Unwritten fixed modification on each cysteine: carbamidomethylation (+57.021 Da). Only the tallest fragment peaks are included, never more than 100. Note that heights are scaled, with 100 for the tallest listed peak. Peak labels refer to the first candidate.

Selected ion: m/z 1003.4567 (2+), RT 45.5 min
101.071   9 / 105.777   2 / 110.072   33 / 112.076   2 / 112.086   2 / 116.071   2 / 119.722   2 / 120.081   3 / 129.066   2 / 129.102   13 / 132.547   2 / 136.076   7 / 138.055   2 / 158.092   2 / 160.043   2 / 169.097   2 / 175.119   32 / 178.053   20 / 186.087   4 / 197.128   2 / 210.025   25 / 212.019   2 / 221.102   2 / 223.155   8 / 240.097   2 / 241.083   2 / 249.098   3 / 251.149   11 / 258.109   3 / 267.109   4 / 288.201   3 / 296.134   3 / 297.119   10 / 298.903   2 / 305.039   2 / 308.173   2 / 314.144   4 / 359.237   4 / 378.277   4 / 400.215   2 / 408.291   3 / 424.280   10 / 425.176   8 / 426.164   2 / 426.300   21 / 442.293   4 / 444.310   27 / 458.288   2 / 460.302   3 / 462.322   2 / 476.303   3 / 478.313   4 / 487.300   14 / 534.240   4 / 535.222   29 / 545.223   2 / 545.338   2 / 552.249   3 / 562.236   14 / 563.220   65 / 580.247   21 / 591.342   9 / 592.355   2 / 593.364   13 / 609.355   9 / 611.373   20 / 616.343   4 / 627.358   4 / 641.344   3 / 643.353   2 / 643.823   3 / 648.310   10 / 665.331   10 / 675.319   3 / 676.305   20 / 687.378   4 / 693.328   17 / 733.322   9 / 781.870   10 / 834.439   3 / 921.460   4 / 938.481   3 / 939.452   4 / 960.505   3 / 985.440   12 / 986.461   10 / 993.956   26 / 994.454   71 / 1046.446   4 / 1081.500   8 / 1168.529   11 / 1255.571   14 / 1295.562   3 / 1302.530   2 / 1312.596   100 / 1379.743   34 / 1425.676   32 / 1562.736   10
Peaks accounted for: [(101.071, "a1"), (110.072, "imm H"), (112.086, "imm R-NH3"), (120.081, "imm F"), (158.092, "a2"), (175.119, "y1"), (186.087, "b2"), (223.155, "internal-HI-CO"), (240.097, "internal-QE-H2O"), (249.098, "internal-EH-H2O"), (251.149, "internal-HI"), (258.109, "internal-QE"), (267.109, "internal-EH"), (288.201, "y2"), (296.134, "b3-H2O"), (297.119, "b3-NH3"), (308.173, "internal-HIG"), (314.144, "b3"), (359.237, "y3"), (425.176, "b4-H2O"), (426.164, "b4-NH3"), (487.300, "y4"), (552.249, "a5"), (562.236, "b5-H2O"), (563.220, "b5-NH3"), (580.247, "b5"), (616.343, "y5"), (665.331, "a6"), (675.319, "b6-H2O"), (676.305, "b6-NH3"), (687.378, "y6"), (693.328, "b6"), (733.322, "b7-NH3"), (781.870, "y14^2+"), (834.439, "y7"), (993.956, "prec-H2O^2+"), (994.454, "prec-NH3^2+"), (1081.500, "y9"), (1168.529, "y10"), (1255.571, "y11"), (1295.562, "y12-NH3"), (1312.596, "y12"), (1425.676, "y13"), (1562.736, "y14")]
Best hit: QGQEHIGSSCSFAEQALR as its M+1 isotope [very likely, 90%]
PTMs: only the fixed ones
Formula: C82H129N27O30S
Matched intensity: 63%
Backbone bonds with an ion: 15 of 17
Protein: Tripartite motif-containing protein 3 (TRIM3, O75382)
Residues: 243-260
Residues the ladder does not order: Q1-G2, C10-S11

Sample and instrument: The biological source of the sample is Homo sapiens. The digest was prepared with trypsin. Fragmentation used: HCD.